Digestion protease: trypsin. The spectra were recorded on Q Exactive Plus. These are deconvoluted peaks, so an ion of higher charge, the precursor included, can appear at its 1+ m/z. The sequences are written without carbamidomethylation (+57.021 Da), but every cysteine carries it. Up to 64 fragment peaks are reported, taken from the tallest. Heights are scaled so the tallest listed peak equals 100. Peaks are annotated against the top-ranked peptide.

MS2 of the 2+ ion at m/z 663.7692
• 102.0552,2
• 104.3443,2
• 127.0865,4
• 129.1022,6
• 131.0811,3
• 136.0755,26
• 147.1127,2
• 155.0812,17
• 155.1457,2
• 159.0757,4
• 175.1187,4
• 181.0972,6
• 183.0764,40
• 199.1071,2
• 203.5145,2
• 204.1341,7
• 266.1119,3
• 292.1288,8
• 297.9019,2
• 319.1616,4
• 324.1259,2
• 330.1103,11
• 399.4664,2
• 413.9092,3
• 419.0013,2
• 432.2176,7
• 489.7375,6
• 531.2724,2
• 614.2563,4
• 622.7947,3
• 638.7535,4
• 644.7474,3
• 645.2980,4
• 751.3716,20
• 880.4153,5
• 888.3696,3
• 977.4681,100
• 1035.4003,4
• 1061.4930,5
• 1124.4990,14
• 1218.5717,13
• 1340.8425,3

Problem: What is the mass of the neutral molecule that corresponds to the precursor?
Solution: From (m/z − 1.00728) × 2 we get 1325.524 Da.

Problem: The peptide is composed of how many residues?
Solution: Its length is 10 residues.

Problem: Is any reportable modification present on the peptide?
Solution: Yes, the peptide carries oxidation on M3.

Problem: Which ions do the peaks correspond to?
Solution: 102.06 is E immonium, 129.10 is y1-H2O, 136.08 is Y immonium, 147.11 is y1, 204.13 is y2, 292.13 is b2, 319.16 is y3, 888.37 is y7, 1035.40 is y8

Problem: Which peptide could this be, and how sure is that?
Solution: YQM[+15.9949]ENYYDGK - 0.99